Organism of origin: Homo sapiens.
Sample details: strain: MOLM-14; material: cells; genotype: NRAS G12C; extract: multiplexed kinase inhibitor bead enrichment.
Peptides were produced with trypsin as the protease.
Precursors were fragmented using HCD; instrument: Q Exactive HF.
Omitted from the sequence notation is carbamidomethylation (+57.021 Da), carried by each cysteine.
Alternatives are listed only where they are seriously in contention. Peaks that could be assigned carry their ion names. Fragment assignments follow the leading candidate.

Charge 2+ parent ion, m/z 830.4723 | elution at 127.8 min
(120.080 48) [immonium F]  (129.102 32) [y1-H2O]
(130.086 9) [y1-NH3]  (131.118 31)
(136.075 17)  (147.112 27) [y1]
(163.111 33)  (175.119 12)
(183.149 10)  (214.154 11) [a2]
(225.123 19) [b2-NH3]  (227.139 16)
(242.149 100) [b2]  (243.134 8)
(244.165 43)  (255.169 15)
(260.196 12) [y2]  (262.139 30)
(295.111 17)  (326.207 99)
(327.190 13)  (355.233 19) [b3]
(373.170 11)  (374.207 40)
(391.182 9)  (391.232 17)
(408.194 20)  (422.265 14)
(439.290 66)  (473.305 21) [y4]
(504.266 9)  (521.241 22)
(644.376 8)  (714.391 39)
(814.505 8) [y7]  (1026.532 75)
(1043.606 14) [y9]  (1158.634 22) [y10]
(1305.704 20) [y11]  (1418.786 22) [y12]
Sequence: IQLFDTQDLINVLK
Posterior probability: 0.99
Molecular formula: C76H126N18O23
Monoisotopic mass: 1658.9243 Da
Precursor error: +3.4 ppm
Share of listed intensity explained: 36%
Taxon: Homo sapiens
Stretches of unproven order: I1-Q2, T6-Q7, D8-I10, N11-V12